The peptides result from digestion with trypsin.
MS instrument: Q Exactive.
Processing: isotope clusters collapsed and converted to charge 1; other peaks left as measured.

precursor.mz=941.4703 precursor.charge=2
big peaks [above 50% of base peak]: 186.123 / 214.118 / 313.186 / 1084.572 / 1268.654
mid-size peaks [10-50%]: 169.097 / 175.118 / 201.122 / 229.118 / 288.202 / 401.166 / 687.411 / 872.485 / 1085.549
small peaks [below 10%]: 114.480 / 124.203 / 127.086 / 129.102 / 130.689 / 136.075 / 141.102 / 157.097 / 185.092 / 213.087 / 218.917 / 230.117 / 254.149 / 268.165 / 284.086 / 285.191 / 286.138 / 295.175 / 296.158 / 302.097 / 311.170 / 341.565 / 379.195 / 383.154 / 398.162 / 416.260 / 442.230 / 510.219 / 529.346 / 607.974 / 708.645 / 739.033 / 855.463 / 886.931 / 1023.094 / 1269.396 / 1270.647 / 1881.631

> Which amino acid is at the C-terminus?
Arginine (R).

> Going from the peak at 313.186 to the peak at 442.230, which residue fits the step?
The interval measures 129.044 and matches glutamate (E), residue mass 129.043.

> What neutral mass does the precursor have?
1880.926 Da, where the mass equals 2 times (m/z − 1.00728).

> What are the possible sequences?
NVVEGDPSPDGQGTLQIR
Confidence in the match: 99%

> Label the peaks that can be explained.
internal-PS-28 (157.097), y1 (175.118), internal-PS (185.092), a2 (186.123), internal-VE-28 (201.122), internal-DP (213.087), b2 (214.118), internal-VE (229.118), internal-EGD-18 (284.086), a3 (285.191), internal-VEG (286.138), y2 (288.202), b3-18 (295.175), b3-17 (296.158), internal-EGD (302.097), b3 (313.186), internal-VEGD (401.166), y3 (416.260), b4 (442.230), y4 (529.346), y6 (687.411), y8-17 (855.463), y8 (872.485), y10 (1084.572), y12 (1268.654)